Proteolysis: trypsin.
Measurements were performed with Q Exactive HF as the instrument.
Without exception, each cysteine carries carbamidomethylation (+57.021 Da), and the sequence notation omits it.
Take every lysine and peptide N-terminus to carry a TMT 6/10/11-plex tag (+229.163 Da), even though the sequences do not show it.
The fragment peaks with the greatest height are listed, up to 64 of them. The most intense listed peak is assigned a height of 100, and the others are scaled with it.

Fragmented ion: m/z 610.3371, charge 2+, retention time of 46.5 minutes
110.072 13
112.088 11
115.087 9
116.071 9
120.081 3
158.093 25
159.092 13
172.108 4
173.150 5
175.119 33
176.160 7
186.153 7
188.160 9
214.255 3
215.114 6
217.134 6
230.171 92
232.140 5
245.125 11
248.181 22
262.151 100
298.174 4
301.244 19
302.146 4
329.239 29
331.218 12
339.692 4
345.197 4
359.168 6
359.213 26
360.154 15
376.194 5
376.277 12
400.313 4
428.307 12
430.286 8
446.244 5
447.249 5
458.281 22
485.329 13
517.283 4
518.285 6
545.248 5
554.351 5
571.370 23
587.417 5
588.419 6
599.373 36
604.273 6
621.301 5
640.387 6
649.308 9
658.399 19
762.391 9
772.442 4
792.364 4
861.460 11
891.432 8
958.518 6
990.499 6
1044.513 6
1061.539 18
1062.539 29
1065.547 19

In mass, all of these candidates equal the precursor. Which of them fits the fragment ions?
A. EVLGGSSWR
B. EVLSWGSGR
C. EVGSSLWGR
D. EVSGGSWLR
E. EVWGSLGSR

The answer is B. Matched b and y ions per candidate: 8 for A, 10 for B, 6 for C, 5 for D and 7 for E.

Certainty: very high, 99%
Annotated peaks:
| m/z | ion |
|---|---|
| 175.12 | y1 |
| 232.14 | y2 |
| 376.19 | y4 |
| 649.31 | y6 |
| 762.39 | y7 |
| 861.46 | y8 |
| 359.21 | b1 |
| 458.28 | b2 |
| 571.37 | b3 |
| 658.40 | b4 |
| 158.09 | y1-NH3 |
| 215.11 | y2-NH3 |
| 302.15 | y3-NH3 |
| 359.17 | y4-NH3 |
| 545.25 | y5-NH3 |
| 640.39 | b4-H2O |
| 331.22 | a1 |
| 430.29 | a2 |
| 112.09 | immonium R-NH3 |
| 159.09 | immonium W |
| 230.17 | whole tag |